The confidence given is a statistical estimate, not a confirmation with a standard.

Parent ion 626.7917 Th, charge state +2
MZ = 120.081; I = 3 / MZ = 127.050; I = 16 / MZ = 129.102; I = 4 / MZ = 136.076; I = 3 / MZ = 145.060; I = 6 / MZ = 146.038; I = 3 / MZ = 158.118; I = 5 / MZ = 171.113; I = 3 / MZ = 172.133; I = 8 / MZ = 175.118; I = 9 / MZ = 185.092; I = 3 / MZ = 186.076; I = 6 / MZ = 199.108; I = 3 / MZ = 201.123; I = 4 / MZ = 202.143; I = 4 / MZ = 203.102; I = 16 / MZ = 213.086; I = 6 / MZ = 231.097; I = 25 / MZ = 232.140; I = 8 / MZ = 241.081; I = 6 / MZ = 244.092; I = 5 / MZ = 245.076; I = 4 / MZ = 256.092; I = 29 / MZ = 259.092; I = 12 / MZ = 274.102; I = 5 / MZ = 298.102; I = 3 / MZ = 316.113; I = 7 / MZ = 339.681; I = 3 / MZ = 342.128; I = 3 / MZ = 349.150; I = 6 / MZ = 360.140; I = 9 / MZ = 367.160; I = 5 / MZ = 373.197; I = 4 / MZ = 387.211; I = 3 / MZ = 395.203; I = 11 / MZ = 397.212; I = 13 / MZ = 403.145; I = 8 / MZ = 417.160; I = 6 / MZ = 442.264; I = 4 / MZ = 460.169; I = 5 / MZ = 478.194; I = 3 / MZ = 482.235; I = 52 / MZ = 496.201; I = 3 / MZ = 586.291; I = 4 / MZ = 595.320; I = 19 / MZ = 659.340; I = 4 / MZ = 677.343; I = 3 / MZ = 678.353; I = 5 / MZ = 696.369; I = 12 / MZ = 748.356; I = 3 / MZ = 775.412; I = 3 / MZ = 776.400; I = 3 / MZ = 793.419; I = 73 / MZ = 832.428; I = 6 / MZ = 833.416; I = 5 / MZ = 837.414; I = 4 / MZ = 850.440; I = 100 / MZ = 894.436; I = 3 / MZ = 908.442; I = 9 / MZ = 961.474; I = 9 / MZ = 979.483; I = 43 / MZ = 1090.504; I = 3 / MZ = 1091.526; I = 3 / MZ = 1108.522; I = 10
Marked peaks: 136.076 immonium Y, 145.060 b1, 171.113 internal PT-28, 175.118 y1, 199.108 internal PT, 201.123 internal LS, 231.097 internal EE-28, 232.140 y2, 241.081 internal EE-18, 256.092 b2-18, 259.092 internal EE, 274.102 b2, 298.102 internal EEG-18, 316.113 internal EEG, 339.681 y6-18^2, 395.203 y3, 397.212 y7^2, 403.145 b3, 460.169 b4, 482.235 y4, 595.320 y5, 678.353 y6-18, 696.369 y6, 775.412 y7-18, 776.400 y7-17, 793.419 y7, 832.428 y8-18, 833.416 y8-17, 850.440 y8, 961.474 y9-18, 979.483 y9, 1108.522 y10
Proposed sequence: [Carbamyl]-TEEGPTLSYGR
Reliability: confident
Competing matches: n/a
Mods: carbamylation on the N-terminus
Elemental formula: C52H81N15O21
Share of listed intensity explained: 75%
Bond coverage: 10 of 10
Source protein: Matrin-3 (MATR3, P43243)
Neutral mass: 1251.569 Da
Order not fixed by the main ion series: none

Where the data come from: The sample was taken from Homo sapiens. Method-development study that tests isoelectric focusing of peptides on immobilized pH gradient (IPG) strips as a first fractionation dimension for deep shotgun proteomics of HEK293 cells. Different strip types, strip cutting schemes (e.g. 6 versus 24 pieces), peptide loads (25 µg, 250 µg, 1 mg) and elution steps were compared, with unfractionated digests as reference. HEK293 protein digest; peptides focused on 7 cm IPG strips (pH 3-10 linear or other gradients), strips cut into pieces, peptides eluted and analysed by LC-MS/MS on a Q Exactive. Recorded for this sample: run type: fraction series; strain: HEK293; material: cells; fraction: 03. For digestion, trypsin was used. Fragmentation mode: HCD.